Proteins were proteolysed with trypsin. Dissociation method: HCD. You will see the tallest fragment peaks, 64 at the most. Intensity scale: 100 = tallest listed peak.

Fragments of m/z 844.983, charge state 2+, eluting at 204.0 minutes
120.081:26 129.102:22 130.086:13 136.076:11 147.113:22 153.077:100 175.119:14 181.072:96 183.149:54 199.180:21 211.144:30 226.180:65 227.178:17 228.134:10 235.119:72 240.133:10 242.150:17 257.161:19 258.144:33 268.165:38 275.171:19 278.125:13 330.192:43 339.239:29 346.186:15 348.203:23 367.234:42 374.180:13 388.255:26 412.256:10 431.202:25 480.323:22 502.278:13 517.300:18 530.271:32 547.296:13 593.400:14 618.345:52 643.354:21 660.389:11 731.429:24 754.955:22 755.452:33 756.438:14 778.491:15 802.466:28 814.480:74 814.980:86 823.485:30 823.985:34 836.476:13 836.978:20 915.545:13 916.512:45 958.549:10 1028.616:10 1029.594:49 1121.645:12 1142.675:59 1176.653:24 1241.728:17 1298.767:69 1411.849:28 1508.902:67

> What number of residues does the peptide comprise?
Number of residues: 15.

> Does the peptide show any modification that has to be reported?
Yes, it has carbamylation on the N-terminus.

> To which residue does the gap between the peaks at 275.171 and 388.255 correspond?
The residue mass of leucine or isoleucine (L/I) is 113.084, which matches the gap of 113.084.

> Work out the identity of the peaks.
y1+ +K 147.113 | y2+ +Q 275.171 | y3+ +L 388.255 | y4+ +E 517.300 | y5+ +T 618.345 | y6+ +I 731.429 | y7+ +A 802.466 | y8+ +N 916.512 | y9+ +L 1029.594 | y10+ +L 1142.675 | y12+ +GV 1298.767 | y13+ +I 1411.849 | y14+ +P 1508.902 | y14++ 754.955 | b1+ +[Carbamyl]-H 181.072 | b2+ +P 278.125 | b5+ +IGV 547.296 | b9+ 958.549 | y1-H2O+ 129.102 | y1-NH3+ 130.086 | y2-H2O+ 257.161 | y2-NH3+ 258.144 | b7-H2O+ 755.452 | a1+ 153.077 | precursor-NH3++ 836.476 | int(PI-CO) 183.149 | int(PI) 211.144 | int(LN) 228.134 | int(LQ) 242.150 | int(PIG) 268.165 | int(PIGV) 367.234 | int(LLNA) 412.256 | int(PIGVLL) 593.400 | precursor-NH3++ isotope 836.978

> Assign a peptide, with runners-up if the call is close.
[Carbamyl]-HPIGVLLNAITELQK
Confidence: secure

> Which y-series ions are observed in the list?
y1, y2, y3, y4, y5, y6, y7, y8, y9, y10, y12, y13 and y14.

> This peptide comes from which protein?
Protein MEMO1 (MEMO1, Q9Y316), residues 247 to 261.